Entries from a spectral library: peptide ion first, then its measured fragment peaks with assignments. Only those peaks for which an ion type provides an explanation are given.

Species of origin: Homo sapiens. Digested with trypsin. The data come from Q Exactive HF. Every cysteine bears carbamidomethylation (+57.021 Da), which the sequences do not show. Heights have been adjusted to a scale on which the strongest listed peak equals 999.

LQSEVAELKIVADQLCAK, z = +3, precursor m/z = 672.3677
(102.056,73) "immonium E"|(129.102,999) "y(1)-H2O"|(130.087,73) "y(1)-NH3"|(147.113,276) "y(1)"|(171.113,63) "int(VA)"
(217.082,94) "int(SE)"|(218.149,101) "y(2)"|(224.139,67) "b(2)-H2O"|(225.123,108) "b(2)-NH3"|(242.149,453) "b(2)"
(300.155,73) "int(EVA)"|(316.151,220) "int(SEV)"|(378.179,216) "y(3)"|(387.189,63) "int(SEVA)"|(491.269,62) "y(4)"
(619.324,108) "y(5)"|(805.384,298) "y(7)"|(887.478,249) "y(16)++"|(904.458,383) "y(8)"|(1017.539,403) "y(9)"
(1145.612,84) "y(10)"
Probability correct: 0.99

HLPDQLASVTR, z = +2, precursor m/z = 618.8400
(101.071,12) "immonium Q"|(110.072,271) "immonium H"|(173.129,38) "int(VT-CO)"|(175.119,84) "y(1)"|(185.091,16) "int(PD-CO)"
(201.123,13) "int(VT)"|(213.086,12) "int(PD)"|(223.156,687) "a(2)"|(251.150,544) "b(2)"|(341.145,37) "int(PDQ)"
(454.230,15) "int(LPDQ)"|(462.263,16) "y(4)"|(493.767,16) "y(9)++"|(533.307,33) "y(5)"|(756.427,11) "y(7)-H2O"
(774.445,163) "y(7)"|(889.471,41) "y(8)"|(986.528,999) "y(9)"|(1099.606,53) "y(10)"
Probability correct: 0.99

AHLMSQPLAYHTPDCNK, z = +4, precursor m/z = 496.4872
(101.071,124) "immonium Q"|(110.072,999) "immonium H"|(129.102,853) "y(1)-H2O"|(130.086,283) "y(1)-NH3"|(136.076,226) "immonium Y"
(147.113,345) "y(1)"|(209.103,485) "b(2)"|(282.181,101) "int(PLA)"|(322.188,674) "b(3)"|(427.182,118) "y(7)-H2O++"
(453.225,260) "b(4)"|(522.250,108) "b(5)-H2O"|(540.256,89) "b(5)"|(553.245,83) "y(9)++"|(633.267,508) "y(5)"
(658.314,101) "y(11)++"|(734.314,122) "y(6)"
Probability correct: 0.99

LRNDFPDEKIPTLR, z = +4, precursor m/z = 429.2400
(120.081,999) "immonium F"|(175.119,138) "y(1)"|(213.086,104) "int(PD)"|(253.169,88) "b(2)-NH3"|(389.255,60) "y(3)"
(470.224,69) "int(PDEK)"|(486.305,816) "y(4)"|(499.260,863) "b(4)"|(534.805,135) "y(9)++"|(599.387,217) "y(5)"
(646.331,119) "b(5)"|(727.478,67) "y(6)"
Probability correct: 0.90

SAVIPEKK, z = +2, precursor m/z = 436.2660
(129.102,508) "y(1)-H2O"|(130.086,98) "y(1)-NH3"|(131.082,580) "a(2)"|(143.118,72) "int(AV-CO)"|(147.113,151) "y(1)"
(159.076,445) "b(2)"|(171.113,82) "int(AV)"|(185.165,221) "int(VI-CO)"|(213.160,64) "int(VI)"|(227.102,172) "int(PE)"
(240.133,103) "b(3)-H2O"|(251.155,73) "y(4)++"|(257.197,56) "y(2)-H2O"|(258.145,481) "b(3)"|(275.208,352) "y(2)"
(355.197,214) "int(PEK)"|(404.251,52) "y(3)"|(468.280,51) "b(5)"|(501.303,999) "y(4)"|(614.387,316) "y(5)"
(713.458,174) "y(6)"
Probability correct: 0.99